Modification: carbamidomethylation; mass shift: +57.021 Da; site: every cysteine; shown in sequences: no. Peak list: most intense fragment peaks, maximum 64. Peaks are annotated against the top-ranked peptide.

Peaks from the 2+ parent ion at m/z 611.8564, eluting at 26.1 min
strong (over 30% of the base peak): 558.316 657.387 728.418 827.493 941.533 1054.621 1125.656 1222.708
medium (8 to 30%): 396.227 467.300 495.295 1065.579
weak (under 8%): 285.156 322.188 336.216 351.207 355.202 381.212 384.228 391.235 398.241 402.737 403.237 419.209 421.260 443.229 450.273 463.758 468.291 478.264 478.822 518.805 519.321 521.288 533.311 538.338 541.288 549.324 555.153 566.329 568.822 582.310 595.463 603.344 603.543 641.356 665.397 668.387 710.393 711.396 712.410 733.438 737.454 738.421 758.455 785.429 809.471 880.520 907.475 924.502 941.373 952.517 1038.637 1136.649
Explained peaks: internal NVA = 285.156, y2 = 322.188, internal NVAV = 384.228, b4 = 396.227, internal AINV = 398.241, y3 = 421.260, a5 = 467.300, b5-17 = 478.264, b5 = 495.295, a6 = 538.338, y4-17 = 541.288, y4 = 558.316, b6 = 566.329, parent-17^2 = 603.344, y5 = 657.387, b7 = 665.397, y6-17 = 711.396, y6 = 728.418, b8-17 = 785.429, y7 = 827.493, y8-17 = 924.502, y8 = 941.533, y9 = 1054.621, y10 = 1125.656, parent = 1222.708
ID: PAINVAVHVFR
Probability: 99%
Modifications: none; Chemical formula: C57H91N17O13; Calculated monoisotopic mass: 1221.6982 Da; Error: +0.0 ppm; Explained intensity: 80%; Backbone bonds with an ion: 9 of 10; Taxon: Homo sapiens; Termini: one end was not made by the enzyme; Order not shown by the fragments: F10-R11

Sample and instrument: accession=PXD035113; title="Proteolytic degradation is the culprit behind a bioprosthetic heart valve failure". Sample species: Homo sapiens. enzyme=trypsin. Tandem mass spectra were obtained on maXis.